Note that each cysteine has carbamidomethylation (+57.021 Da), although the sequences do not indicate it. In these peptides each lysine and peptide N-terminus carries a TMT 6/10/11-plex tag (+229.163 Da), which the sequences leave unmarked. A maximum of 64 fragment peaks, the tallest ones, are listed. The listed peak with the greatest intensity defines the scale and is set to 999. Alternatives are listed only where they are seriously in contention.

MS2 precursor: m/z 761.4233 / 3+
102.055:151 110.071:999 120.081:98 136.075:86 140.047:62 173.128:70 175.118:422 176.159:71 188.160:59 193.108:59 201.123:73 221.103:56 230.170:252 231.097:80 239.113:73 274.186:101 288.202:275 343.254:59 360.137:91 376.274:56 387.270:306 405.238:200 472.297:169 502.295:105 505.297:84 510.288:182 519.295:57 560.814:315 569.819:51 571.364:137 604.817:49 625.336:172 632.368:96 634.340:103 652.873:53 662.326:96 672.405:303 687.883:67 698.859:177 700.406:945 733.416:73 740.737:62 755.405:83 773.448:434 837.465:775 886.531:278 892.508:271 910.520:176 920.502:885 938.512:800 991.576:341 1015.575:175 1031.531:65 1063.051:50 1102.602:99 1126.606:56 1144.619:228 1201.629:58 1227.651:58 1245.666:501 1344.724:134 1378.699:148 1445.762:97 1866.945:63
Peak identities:
102.055,immonium E
110.071,immonium H
173.128,internal TV-CO
175.118,y1
201.123,internal TV
221.103,internal HT-H2O
230.170,cleaved tag
231.097,internal TE
239.113,internal HT
274.186,y2
343.254,b1
360.137,internal TEE
387.270,y3
472.297,b2
502.295,y4
510.288,b7-H2O²⁺
519.295,b7²⁺
560.814,b8-H2O²⁺
569.819,b8²⁺
571.364,b3
625.336,b9-H2O²⁺
634.340,b9²⁺
672.405,y6
698.859,b10²⁺
700.406,b4
755.405,b11²⁺
773.448,y7
837.465,b5
886.531,y8
910.520,a6
920.502,b6-H2O
938.512,b6
1015.575,y9
1126.606,y10-H2O
1144.619,y10
1227.651,y11-H2O
1245.666,y11
1344.724,y12
1378.699,b10-H2O
Likeliest peptide: LQ[Deamidated]VEHTVTEEITGIDLVR [very high]
Mods: deamidation on Q2; Calculated monoisotopic mass: 2281.2368 Da; Precursor mass error: +4.9 ppm; Matched intensity: 80%; Cleavages seen: 16 of 17; Organism: Nematostella vectensis

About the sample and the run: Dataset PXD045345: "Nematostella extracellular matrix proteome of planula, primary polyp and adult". The analysed material came from Nematostella vectensis. Conditions of this sample: material: decellularized mesoglea (extracellular matrix). The digesting enzyme was trypsin. Data acquired on Q Exactive.